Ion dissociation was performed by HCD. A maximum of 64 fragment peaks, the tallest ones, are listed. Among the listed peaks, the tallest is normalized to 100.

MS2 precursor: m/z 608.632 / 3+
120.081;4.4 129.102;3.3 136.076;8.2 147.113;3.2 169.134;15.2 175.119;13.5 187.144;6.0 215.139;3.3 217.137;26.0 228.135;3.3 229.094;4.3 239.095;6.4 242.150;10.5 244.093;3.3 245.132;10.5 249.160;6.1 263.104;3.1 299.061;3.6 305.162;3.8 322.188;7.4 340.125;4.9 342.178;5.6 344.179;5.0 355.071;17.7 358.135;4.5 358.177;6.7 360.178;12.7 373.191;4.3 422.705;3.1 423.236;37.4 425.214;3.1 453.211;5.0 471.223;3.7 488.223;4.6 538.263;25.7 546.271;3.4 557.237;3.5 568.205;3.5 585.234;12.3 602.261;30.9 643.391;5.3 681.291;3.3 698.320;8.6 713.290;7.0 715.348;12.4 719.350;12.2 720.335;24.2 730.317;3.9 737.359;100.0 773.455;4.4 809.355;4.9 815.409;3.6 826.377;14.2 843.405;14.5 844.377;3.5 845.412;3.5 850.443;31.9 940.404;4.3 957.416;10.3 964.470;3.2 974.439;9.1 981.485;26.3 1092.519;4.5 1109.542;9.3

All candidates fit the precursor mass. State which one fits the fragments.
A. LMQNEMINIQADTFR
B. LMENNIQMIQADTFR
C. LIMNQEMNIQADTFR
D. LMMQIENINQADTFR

B - LMENNIQMIQADTFR.

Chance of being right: 99%
Marked peaks:
y1 175.12
y2 322.19
y3 423.24
y4 538.26
y6 737.36
y7 850.44
y8 981.49
y9 1109.54
b2 245.13
b4 488.22
b5 602.26
b6 715.35
b7 843.41
b8 974.44
y2-NH3 305.16
y6-H2O 719.35
y6-NH3 720.34
y6-H2O²⁺ 360.18
y9-NH3 1092.52
y9-H2O²⁺ 546.27
b5-NH3 585.23
b6-NH3 698.32
b7-NH3 826.38
b8-NH3 957.42
a2 217.14
a7 815.41
internal NI 228.14
internal NN 229.09
internal IQ 242.15
internal EN 244.09
internal ENN-H2O 340.13
internal NNI 342.18
internal ENN 358.14
internal IQM 373.19
internal ENNI 471.22
immonium F 120.08